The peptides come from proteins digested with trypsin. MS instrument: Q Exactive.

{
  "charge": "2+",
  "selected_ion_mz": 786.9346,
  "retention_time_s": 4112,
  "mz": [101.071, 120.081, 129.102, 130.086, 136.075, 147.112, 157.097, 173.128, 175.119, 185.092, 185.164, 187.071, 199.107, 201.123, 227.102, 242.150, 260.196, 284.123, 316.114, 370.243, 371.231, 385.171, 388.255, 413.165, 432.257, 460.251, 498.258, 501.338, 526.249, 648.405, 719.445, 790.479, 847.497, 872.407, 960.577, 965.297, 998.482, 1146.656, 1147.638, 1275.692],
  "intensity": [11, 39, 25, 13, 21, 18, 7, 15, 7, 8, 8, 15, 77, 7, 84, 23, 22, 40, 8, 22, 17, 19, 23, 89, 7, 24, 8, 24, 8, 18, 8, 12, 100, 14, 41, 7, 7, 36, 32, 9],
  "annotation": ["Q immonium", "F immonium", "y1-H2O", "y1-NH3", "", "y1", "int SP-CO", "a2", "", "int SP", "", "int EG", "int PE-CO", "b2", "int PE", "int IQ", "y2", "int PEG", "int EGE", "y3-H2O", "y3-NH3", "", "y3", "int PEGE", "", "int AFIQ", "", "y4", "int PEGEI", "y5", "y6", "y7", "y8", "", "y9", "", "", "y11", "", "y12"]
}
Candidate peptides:
- LSPEGEIGAAFIQLK	very high, 99%
Mods: none; Elemental formula: C72H117N17O22; Bond coverage: 12 of 14; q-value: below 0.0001; Source protein: Uncharacterized protein (HMPREF9195_01478, A0AA87NQQ0)